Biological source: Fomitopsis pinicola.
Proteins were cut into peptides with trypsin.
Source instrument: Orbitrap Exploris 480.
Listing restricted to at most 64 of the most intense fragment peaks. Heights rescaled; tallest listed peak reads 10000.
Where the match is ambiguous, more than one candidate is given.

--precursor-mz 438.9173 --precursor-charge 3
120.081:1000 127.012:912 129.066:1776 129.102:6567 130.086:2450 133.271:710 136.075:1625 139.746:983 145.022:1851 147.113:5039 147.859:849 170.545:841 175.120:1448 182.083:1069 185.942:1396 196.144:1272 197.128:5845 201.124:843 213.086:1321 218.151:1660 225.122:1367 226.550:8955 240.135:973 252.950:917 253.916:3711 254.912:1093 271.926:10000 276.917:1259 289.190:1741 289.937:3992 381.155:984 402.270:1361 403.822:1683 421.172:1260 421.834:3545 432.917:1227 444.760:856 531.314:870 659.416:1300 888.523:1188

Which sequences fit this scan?
QINATQKEIAAK [confident]

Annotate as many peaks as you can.
* 129.102 = y1-H2O
* 130.086 = y1-NH3
* 147.113 = y1
* 201.124 = y2-NH3
* 218.151 = y2
* 225.122 = b2-NH3
* 289.190 = y3
* 402.270 = y4
* 432.917 = prec-H2O^3
* 444.760 = y8^2
* 531.314 = y5
* 659.416 = y6
* 888.523 = y8

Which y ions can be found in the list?
y1, y2, y3, y4, y5, y6 and y8.